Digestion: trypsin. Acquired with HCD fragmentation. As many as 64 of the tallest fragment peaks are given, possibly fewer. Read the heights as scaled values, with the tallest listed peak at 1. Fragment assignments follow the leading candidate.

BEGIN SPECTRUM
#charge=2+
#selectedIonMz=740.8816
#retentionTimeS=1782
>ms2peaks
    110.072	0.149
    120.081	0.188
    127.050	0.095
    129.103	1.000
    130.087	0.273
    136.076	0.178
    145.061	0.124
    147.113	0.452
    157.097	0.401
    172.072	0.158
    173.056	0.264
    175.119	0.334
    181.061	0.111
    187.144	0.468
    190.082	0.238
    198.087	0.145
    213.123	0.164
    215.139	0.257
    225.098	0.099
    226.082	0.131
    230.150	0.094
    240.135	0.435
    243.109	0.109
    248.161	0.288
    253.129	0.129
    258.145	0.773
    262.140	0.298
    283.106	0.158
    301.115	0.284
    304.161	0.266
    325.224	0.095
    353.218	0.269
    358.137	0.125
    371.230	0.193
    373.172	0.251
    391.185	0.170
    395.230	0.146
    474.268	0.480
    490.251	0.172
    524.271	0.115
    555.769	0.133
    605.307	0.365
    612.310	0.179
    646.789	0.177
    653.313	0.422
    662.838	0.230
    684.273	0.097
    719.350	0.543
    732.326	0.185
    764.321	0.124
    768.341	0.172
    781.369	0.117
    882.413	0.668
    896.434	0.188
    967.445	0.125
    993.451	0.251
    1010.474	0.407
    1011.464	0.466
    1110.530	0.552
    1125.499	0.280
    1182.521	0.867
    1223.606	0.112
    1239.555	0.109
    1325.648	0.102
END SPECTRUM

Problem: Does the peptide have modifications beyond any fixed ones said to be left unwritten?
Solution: None.

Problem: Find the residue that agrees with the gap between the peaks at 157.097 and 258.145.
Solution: Observed 101.048, residue mass 101.048, matched to threonine (T).

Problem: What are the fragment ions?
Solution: 120.081: imm F; 129.103: a(2); 130.087: y(1)-17; 147.113: y(1); 157.097: b(2); 187.144: int. TI-28; 215.139: int. TI; 230.150: a(3); 240.135: b(3)-18; 248.161: y(2); 258.145: b(3); 353.218: b(4)-18; 371.230: b(4); 373.172: int. KDE; 395.230: y(3); 524.271: y(4); 555.769: y(9)(2+); 612.310: y(10)(2+); 653.313: y(5); 662.838: y(11)(2+); 768.341: y(6); 896.434: y(7); 993.451: y(8)-18; 1011.464: y(8); 1110.530: y(9); 1223.606: y(10)

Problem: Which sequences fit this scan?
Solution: GVTIVDKDEEFTK
Probability correct: 99%
Alternative assignments: none
Likely interfering peptide: DGQGDQYNMGIER, charge 2, m/z 741.82; its peaks: 173.056: b(2); 175.119: y(1); 301.115: b(3); 304.161: y(2); 358.137: b(4); 474.268: y(4); 605.307: y(5); 719.350: y(6); 882.413: y(7); 1010.474: y(8); 1125.499: y(9); 1182.521: y(10)